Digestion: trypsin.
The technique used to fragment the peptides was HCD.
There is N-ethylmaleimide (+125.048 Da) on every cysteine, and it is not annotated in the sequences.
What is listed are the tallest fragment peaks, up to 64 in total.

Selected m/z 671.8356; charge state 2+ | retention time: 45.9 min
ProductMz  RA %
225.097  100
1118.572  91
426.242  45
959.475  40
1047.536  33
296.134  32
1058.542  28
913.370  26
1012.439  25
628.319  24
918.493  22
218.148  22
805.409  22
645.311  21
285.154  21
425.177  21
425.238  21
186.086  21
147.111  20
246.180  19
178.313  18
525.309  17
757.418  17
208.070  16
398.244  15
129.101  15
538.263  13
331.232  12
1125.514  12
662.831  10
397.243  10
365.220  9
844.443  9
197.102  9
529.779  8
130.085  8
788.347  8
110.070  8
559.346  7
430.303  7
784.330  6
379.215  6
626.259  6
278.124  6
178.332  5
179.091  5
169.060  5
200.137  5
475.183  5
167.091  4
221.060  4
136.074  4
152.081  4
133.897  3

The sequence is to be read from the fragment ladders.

Neutral precursor mass: 1341.657 Da, from m/z 671.8356 at charge 2+.

The y ions, taken from the C-terminus, build up from water plus a proton (19.018):
y1 147.111: +128.093 = K
y2 218.148: +71.037 = A
y3 331.232: +113.084 = L/I
y4 430.303: +99.071 = V
y5 559.346: +129.043 = E
y7 805.409: +246.063 = a gap, perhaps D + M
y8 918.493: +113.084 = L/I
y9 1047.536: +129.043 = E
y10 1118.572: +71.036 = A
How far from the last y ion to MH+? 224.09 = a gap, perhaps H + S

Series: b; read from: N-terminus; start: a proton (1.007):
b2 225.097: +224.090 = a gap, perhaps H + S
b3 296.134: +71.037 = A
b4 425.177: +129.043 = E
b5 538.263: +113.086 = L/I
b7 784.330: +246.067 = a gap, perhaps D + M
b8 913.370: +129.040 = E
b9 1012.439: +99.069 = V
b10 1125.514: +113.075 = L/I
MH+ - H2O - last b ion: 199.14 = a gap, perhaps A + K

Sequence with mass gaps: <224.090>AEL<246.067>EVLAK. L stands for leucine or isoleucine, which have the same mass.

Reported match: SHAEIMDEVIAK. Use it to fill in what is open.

The gap of 224.090 is SH, calculated 224.091.
The gap of 246.067 is MD, calculated 246.067.
Its calculated mass is 1341.660 Da, and the precursor gives 1341.657.

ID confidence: very high
Fragment assignments:
225.10 → b2
1118.57 → y10
1047.54 → y9
296.13 → b3
913.37 → b8
1012.44 → b9
628.32 → y11++
918.49 → y8
218.15 → y2
805.41 → y7
425.18 → b4
147.11 → y1
129.10 → y1-H2O
538.26 → b5
331.23 → y3
1125.51 → b10
662.83 → precursor-H2O++
197.10 → a2
130.09 → y1-NH3
110.07 → imm(H)
559.35 → y5
430.30 → y4
784.33 → b7
278.12 → b3-H2O
200.14 → y2-H2O
475.18 → int. MDEV